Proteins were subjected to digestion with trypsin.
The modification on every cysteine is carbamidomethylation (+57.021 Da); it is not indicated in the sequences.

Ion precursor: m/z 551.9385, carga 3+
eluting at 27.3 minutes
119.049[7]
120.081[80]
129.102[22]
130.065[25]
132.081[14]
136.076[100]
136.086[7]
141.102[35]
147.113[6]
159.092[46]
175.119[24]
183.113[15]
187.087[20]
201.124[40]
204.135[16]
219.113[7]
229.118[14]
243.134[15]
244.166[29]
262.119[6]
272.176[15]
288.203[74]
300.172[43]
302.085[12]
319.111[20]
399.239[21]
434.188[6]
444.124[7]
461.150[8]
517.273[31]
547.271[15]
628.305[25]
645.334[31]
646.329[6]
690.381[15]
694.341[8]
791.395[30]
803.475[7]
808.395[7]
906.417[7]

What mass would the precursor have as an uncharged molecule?
It is 1652.794 Da, since (m/z − 1.00728) × 3 gives that value.

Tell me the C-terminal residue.
That is arginine (R).

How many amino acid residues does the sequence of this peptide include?
Number of residues: 13.

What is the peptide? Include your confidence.
LWVAFNDYQNDLR (99%)

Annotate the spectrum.
136.076 immonium Y, 120.081 immonium F, 288.203 y2, 159.092 immonium W, 300.172 b2, 201.124 int(DL-CO), 517.273 y4, 645.334 y5, 628.305 y5-NH3, 175.119 y1, 399.239 b3, 272.176 a2, 229.118 int(DL), 808.395 y6, 219.113 int(AF), 262.119 int(FN)

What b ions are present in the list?
b2 and b3.

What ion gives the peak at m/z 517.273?
For m/z 517.273, the assignment is y4: the last 4 residues (NDLR), charge 1+.

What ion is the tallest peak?
m/z 136.076: immonium Y, the immonium ion of tyrosine.

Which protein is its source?
Isoleucine--tRNA ligase (ileS, P56456, Helicobacter pylori), residues 635 to 647.